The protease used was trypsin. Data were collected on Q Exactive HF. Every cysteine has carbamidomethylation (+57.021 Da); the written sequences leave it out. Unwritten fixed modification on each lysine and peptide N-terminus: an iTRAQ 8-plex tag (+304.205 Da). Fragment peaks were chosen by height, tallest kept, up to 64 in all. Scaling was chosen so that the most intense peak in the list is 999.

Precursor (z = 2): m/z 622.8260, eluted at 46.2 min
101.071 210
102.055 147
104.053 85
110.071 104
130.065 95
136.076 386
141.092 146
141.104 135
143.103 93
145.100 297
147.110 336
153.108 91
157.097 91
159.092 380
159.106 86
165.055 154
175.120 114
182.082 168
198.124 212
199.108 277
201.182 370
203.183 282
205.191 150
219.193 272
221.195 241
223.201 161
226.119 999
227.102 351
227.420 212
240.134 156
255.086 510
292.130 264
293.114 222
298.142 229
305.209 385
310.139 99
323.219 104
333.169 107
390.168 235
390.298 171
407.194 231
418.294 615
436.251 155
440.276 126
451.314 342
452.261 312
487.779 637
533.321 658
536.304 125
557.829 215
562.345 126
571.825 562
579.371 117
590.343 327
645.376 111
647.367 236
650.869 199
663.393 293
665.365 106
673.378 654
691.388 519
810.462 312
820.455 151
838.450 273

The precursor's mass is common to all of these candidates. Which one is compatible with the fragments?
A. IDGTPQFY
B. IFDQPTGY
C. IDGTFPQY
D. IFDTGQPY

C (IDGTFPQY). Matched b and y ions stand at 5 for A, 2 for B, 8 for C and 4 for D.

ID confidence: 99%
Peak annotations: 533.321 (b2), 673.378 (b4-18), 418.294 (b1), 691.388 (b4), 136.076 (immonium Y), 305.209 (cleaved tag), 590.343 (b3), 810.462 (a5), 663.393 (a4), 838.450 (b5), 292.130 (y2-18), 390.168 (y3-17), 407.194 (y3), 293.114 (y2-17), 101.071 (immonium Q), 390.298 (a1), 182.082 (y1), 820.455 (b5-18), 562.345 (a3), 310.139 (y2)